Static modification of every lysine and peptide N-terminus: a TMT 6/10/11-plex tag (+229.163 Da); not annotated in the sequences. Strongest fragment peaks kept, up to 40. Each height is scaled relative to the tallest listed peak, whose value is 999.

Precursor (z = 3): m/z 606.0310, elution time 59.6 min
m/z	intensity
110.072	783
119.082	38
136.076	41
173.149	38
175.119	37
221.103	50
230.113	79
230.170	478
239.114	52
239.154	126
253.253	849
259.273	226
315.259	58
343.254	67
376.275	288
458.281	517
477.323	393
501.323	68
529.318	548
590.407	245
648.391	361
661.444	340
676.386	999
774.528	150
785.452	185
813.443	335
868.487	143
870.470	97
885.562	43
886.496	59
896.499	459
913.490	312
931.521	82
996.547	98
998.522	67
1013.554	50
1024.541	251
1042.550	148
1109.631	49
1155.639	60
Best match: IDAFHTQLALTK
Estimated confidence: near certain, 99%
Other candidates: none
Chemical formula: C78[13C]8H140N18[15N]2O22
Mass error: +2.8 ppm
Explained intensity: 70%
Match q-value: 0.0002
Protein: isoleucine--tRNA ligase (KIW84_073892, A0A9D4VQP5)
Position in protein: 26-37
Organism: Pisum sativum
Observed mass: 1815.071 Da
Order not shown by the fragments: T6-Q7
Assigned peaks: 676.39 = b4 | 110.07 = imm H | 529.32 = b3 | 458.28 = b2 | 230.17 = cleaved tag | 477.32 = y2 | 648.39 = a4 | 661.44 = y4 | 813.44 = b5 | 376.28 = y1 | 1024.54 = b7-H2O | 590.41 = y3 | 785.45 = a5 | 774.53 = y5 | 1042.55 = b7 | 230.11 = internal TQ | 501.32 = a3 | 343.25 = b1 | 1155.64 = b8 | 315.26 = a1 | 239.11 = internal HT | 221.10 = internal HT-H2O | 885.56 = y6-NH3

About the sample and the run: Sample: Lathyrus oleraceus subsp. oleraceus. Conditions of this sample: material: seed protein isolate. Protein cleavage by trypsin. The experiment used Q Exactive as its mass spectrometer.